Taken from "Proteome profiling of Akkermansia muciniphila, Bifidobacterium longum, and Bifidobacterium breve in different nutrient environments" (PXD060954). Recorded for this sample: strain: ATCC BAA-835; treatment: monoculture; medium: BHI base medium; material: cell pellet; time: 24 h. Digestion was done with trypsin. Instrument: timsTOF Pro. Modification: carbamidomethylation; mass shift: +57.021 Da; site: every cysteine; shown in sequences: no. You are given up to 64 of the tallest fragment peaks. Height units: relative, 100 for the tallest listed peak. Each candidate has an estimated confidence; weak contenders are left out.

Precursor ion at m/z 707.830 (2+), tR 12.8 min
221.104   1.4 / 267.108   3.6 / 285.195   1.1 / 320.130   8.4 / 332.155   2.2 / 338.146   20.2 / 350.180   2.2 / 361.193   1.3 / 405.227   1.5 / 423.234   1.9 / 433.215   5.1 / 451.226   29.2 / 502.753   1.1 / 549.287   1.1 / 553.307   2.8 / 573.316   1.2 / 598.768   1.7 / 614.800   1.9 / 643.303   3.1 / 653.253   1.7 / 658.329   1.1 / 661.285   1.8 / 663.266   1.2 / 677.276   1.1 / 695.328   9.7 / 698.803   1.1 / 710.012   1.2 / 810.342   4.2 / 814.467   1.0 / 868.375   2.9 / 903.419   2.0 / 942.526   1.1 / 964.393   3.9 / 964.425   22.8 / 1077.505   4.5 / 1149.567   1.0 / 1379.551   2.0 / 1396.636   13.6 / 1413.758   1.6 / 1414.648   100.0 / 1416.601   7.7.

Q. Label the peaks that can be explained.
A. 267.11 b2, 320.13 b3-H2O, 338.15 b3, 423.23 a4, 433.22 b4-H2O, 451.23 b4, 643.30 y11^2, 695.33 y5, 810.34 y6, 964.43 y8, 1077.51 y9, 1414.65 p

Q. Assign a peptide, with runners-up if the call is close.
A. EHAIPGN(deam)GWYNR
Assignment confidence: secure, 98%

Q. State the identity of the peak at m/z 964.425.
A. m/z 964.425 is due to y8, that is, the last 8 residues (PGNGWYNR), charge 1+.

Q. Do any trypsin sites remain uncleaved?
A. No site was missed.

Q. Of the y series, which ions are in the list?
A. y5, y6, y8, y9 and y11.

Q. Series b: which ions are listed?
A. b2, b3 and b4.